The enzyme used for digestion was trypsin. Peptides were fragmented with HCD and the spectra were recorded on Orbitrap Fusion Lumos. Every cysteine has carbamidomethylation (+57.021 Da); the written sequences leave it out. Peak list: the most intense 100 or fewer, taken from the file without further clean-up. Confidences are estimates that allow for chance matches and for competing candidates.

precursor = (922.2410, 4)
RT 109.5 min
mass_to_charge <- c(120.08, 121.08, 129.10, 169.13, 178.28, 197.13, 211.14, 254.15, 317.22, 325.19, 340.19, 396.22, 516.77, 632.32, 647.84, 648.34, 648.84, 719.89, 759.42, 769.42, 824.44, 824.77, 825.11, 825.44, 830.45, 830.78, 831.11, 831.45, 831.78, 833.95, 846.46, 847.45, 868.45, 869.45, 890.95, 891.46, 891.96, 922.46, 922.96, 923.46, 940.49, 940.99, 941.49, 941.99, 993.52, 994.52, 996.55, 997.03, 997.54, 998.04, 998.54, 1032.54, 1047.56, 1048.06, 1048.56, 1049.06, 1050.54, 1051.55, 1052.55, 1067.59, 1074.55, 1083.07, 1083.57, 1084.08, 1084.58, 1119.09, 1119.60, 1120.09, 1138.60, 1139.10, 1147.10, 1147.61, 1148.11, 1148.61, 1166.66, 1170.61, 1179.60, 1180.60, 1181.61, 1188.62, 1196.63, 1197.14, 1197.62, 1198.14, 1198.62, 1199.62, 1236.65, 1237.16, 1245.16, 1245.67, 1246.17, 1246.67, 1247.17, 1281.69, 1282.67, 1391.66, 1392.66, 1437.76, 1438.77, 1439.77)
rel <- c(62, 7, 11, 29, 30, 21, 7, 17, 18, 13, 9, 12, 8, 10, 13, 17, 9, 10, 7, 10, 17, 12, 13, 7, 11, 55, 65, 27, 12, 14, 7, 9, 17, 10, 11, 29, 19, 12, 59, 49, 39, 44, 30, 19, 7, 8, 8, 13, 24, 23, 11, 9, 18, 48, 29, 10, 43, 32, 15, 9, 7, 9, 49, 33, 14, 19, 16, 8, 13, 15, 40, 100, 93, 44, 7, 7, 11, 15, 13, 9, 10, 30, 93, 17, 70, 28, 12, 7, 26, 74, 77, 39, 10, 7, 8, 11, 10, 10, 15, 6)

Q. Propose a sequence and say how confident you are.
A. KLDSLTTSFGFPVGAATLVDEVGVDVAKHVAEDLGK - 99%

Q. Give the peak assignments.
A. 120.08: immonium F, 121.08: immonium F iso1, 129.10: y1-H2O, 169.13: PV-CO internal, 197.13: PV internal, 254.15: PVG internal, 317.22: y3, 325.19: PVGA internal, 340.19: b3-NH3, 396.22: PVGAA internal, 516.77: b10-H2O++, 632.32: y6, 647.84: b12++, 648.34: b12++ iso1, 648.84: b12++ iso2, 759.42: b7, 824.44: y16-H2O++, 830.45: y25+++, 846.46: b8, 847.45: b17++, 868.45: y8, 869.45: y8 iso1, 890.95: y17++, 940.49: y18++, 940.99: y18++ iso1, 941.49: y18++ iso2, 941.99: y18++ iso3, 993.52: b9, 996.55: y9, 997.03: y19++, 997.54: y19++ iso1, 998.04: y19++ iso2, 998.54: y19++ iso3, 1032.54: b10-H2O, 1047.56: y20++, 1050.54: b10, 1051.55: b10 iso1, 1052.55: b10 iso2, 1067.59: y10, 1074.55: y21-NH3++, 1083.07: y21++, 1138.60: y23-NH3++, 1139.10: y23-NH3++ iso1, 1147.10: y23++, 1147.61: y23++ iso1, 1148.11: y23++ iso2, 1148.61: y23++ iso3, 1166.66: y11, 1179.60: b11-H2O, 1180.60: b35+++, 1196.63: y24++, 1197.62: b11, 1198.62: b11 iso1, 1199.62: b11 iso2, 1236.65: y25-NH3++, 1237.16: y25-NH3++ iso1, 1245.16: y25++, 1245.67: y25++ iso1, 1246.17: y25++ iso2, 1246.67: y25++ iso3, 1281.69: y12, 1437.76: y14, 1438.77: y14 iso1, 1439.77: y14 iso2

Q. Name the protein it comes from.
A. Trifunctional enzyme subunit alpha, mitochondrial (HADHA, P40939), residues 570 to 605.

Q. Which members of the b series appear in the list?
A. b7, b8, b9, b10, b11, b12, b17 and b35.